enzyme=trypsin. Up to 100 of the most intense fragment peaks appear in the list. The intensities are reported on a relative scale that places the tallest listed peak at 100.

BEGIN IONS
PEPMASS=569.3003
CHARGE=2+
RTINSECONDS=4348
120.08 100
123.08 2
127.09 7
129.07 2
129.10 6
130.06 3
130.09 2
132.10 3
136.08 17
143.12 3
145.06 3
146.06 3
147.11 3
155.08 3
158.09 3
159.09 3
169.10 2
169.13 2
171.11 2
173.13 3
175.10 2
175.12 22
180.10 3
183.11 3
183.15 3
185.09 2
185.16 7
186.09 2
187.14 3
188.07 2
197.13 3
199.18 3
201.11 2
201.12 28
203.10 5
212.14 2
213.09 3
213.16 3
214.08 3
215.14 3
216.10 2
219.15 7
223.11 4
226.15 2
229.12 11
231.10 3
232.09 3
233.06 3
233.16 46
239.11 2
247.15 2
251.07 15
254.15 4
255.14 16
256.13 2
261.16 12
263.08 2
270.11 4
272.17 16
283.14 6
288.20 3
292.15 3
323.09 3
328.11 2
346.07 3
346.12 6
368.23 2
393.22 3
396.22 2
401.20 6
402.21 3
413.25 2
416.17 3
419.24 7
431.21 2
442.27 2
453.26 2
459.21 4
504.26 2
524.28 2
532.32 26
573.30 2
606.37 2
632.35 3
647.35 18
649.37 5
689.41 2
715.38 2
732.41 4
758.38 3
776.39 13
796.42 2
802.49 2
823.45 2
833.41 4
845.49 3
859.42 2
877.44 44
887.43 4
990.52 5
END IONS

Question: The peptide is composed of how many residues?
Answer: It contains 9 residues.

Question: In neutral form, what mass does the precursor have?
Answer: Neutral mass = 2 × (m/z − 1.00728) = 1136.586 Da.

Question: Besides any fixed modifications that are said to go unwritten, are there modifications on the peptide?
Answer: No, none to report.

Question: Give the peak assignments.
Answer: 175.12 -> y1 | 272.17 -> y2 | 419.24 -> y3 | 532.32 -> y4 | 647.35 -> y5 | 776.39 -> y6 | 877.44 -> y7 | 990.52 -> y8 | 261.16 -> b2 | 158.09 -> y1-NH3 | 255.14 -> y2-NH3 | 402.21 -> y3-NH3 | 758.38 -> y6-H2O | 859.42 -> y7-H2O | 233.16 -> a2 | 187.14 -> int(LT-CO) | 197.13 -> int(LT-H2O) | 201.12 -> int(DL-CO) | 203.10 -> int(TE-CO) | 213.09 -> int(TE-H2O) | 215.14 -> int(LT) | 229.12 -> int(DL) | 231.10 -> int(TE) | 328.11 -> int(TED-H2O) | 346.12 -> int(TED) | 459.21 -> int(LTED) | 120.08 -> F immonium

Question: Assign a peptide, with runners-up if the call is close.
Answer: FLTEDLFPR
Certainty: 99%

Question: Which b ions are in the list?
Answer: b2.